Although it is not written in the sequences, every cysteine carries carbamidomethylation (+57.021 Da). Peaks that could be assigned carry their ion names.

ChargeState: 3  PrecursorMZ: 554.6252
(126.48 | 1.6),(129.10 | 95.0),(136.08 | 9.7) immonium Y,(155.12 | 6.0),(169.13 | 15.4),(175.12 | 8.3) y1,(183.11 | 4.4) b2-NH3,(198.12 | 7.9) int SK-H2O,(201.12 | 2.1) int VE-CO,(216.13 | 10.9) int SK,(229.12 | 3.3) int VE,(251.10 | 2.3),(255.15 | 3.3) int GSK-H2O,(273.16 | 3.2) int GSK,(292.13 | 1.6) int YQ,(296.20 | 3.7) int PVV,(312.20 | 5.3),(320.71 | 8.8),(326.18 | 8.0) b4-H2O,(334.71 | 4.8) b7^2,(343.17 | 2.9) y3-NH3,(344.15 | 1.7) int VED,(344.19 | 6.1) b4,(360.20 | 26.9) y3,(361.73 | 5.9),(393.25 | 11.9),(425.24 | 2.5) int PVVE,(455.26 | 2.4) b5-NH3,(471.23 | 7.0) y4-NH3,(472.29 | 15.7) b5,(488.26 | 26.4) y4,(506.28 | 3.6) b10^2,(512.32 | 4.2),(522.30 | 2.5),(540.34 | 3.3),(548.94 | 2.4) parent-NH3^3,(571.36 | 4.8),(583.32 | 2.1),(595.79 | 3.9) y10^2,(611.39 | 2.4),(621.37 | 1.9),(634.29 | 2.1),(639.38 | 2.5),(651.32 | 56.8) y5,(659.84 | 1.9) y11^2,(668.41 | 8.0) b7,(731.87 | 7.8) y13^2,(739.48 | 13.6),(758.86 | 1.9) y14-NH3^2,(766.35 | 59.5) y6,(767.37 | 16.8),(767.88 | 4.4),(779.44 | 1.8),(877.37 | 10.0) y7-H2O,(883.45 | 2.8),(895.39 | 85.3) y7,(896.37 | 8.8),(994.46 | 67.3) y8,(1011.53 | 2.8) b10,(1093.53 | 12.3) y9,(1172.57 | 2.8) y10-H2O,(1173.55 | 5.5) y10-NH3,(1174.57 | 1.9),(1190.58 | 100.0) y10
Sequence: KAGSKPVVEDYQGQR - 0.99
Formula: C71H116N22O24; Monoisotopic mass: 1660.8533 Da; Precursor error: +0.3 ppm; Explained intensity: 72%; Protein: protein disulfide-isomerase (SMACR_01494, A0A8S8ZG83); Species: Sordaria macrospora; Measured neutral mass: 1660.854 Da

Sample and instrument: Organism of origin: Sordaria macrospora. Conditions of this sample: strain: R19027 (wild type); genotype: wild type; genome: PRJNA391581; material: mycelium; time: 7 days; medium: BMM liquid medium; method: trypsin digestion, pH 8. Protein digestion was performed with trypsin.